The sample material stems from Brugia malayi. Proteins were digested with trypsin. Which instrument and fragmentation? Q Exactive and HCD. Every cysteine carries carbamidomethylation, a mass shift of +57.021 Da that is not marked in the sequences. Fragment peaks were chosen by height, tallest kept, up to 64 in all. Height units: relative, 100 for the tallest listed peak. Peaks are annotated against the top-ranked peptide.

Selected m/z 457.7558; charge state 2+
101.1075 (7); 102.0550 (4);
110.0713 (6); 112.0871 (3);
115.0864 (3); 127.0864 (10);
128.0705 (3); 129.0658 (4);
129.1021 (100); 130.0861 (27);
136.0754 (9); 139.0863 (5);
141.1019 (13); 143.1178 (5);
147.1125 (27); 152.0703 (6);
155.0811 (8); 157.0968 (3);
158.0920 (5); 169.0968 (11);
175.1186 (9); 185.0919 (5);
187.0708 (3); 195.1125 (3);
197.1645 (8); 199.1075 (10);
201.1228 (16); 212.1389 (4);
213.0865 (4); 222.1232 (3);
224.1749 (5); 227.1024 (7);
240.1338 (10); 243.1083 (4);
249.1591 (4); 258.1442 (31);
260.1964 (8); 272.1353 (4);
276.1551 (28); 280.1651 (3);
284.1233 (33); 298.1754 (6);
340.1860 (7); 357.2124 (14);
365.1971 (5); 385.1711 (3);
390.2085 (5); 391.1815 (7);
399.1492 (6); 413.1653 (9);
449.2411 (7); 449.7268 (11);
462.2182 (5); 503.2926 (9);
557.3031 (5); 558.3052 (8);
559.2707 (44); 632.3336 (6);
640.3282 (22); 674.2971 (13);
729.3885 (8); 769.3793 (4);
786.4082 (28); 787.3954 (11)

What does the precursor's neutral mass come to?
Computed: 913.497 Da. Method: (m/z − 1.00728) × 2.

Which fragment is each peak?
y7 = 786.41; b2-NH3 = 169.10; y4 = 503.29; y1 = 175.12; y6 = 729.39; parent-NH3²⁺ = 449.24; a1 = 101.11; y5 = 632.33; y1-NH3 = 158.09; y6²⁺ = 365.20; y3 = 390.21; y7-NH3 = 769.38; Imm-E = 102.06; y2-NH3 = 272.14; Imm-R-NH3 = 112.09

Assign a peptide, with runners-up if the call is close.
KGPELTNR, probability 0.99
Probably mixed in: KLDPADEK, 2+, precursor 458.24. Ions: y1 = 147.11; y2 = 276.16; b3 = 357.21; y3 = 391.18; y4 = 462.22; y5 = 559.27; b6 = 640.33; y6 = 674.30